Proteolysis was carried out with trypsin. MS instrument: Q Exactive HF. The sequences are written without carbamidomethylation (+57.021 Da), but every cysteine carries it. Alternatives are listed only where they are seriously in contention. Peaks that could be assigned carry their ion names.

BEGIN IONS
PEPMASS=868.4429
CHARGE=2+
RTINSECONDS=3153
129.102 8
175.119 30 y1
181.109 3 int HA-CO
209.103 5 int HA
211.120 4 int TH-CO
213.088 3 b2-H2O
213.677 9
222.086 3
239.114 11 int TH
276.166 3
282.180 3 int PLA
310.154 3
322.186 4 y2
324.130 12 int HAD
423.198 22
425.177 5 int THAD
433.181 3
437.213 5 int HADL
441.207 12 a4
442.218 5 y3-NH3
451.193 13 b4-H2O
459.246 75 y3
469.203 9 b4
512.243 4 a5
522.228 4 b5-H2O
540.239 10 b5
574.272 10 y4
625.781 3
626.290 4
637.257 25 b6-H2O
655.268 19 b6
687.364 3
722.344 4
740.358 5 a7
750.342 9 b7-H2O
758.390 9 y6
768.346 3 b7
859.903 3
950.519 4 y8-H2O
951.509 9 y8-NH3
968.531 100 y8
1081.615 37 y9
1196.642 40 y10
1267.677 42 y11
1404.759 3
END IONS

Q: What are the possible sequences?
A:
1. ETTHADLPLAIDHFR (0.99)

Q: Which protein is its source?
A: Aldehyde dehydrogenase (SAMN04488557_0394, A0A1I7MV16, Hyphomicrobium facile), residues 112 to 126.

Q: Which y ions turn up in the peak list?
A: y1, y2, y3, y4, y6, y8, y9, y10 and y11.

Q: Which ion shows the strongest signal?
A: It is y8 at m/z 968.531: the last 8 residues (PLAIDHFR), charge 1+.